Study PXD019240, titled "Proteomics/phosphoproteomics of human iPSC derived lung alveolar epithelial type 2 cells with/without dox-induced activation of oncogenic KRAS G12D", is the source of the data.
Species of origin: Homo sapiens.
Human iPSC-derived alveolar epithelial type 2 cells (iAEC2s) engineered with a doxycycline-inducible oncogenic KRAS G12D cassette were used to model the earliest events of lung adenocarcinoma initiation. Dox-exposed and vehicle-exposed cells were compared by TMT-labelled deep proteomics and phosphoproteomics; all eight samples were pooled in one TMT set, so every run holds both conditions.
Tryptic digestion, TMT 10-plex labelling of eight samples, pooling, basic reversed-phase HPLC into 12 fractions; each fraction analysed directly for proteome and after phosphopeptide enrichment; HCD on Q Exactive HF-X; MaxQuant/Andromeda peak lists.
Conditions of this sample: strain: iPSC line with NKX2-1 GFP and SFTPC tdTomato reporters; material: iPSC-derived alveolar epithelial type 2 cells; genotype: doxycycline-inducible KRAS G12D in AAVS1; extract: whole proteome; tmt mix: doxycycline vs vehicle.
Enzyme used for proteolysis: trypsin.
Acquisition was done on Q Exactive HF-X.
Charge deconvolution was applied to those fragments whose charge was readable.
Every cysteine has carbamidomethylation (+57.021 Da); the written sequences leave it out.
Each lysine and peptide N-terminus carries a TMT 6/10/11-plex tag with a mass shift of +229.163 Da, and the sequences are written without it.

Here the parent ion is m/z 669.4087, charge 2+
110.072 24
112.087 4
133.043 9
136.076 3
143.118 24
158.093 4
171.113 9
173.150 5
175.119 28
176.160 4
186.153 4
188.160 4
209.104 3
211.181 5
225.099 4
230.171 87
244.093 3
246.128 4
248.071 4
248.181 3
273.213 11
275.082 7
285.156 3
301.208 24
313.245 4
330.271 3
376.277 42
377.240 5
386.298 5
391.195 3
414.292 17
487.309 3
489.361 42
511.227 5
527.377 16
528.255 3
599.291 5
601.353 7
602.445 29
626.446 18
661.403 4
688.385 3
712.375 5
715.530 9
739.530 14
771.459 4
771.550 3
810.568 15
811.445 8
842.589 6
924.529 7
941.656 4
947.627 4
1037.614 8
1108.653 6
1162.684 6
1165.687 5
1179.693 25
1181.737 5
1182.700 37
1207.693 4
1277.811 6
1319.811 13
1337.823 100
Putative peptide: ALIVLAHSER
Posterior probability: 99%
Theoretical neutral mass: 1336.8030 Da
Backbone bonds with an ion: 8 of 9
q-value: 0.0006
Protein: NAD(P)H dehydrogenase [quinone] 1 (NQO1, P15559)
Position in protein: 6-15
Organism: Homo sapiens
Precursor neutral mass: 1336.803 Da
Order taken from the database: S8-E9
Matched peaks:
immonium H: 110.072
immonium R-NH3: 112.087
y1-NH3: 158.093
y1: 175.119
tag ion: 230.171
a1: 273.213
b1: 301.208
a2: 386.298
y3: 391.195
b2: 414.292
y4-NH3: 511.227
b3: 527.377
y4: 528.255
y5: 599.291
b4: 626.446
y6: 712.375
b5: 739.530
b6: 810.568
y7: 811.445
y8: 924.529
b7: 947.627
y9: 1037.614
precursor: 1337.823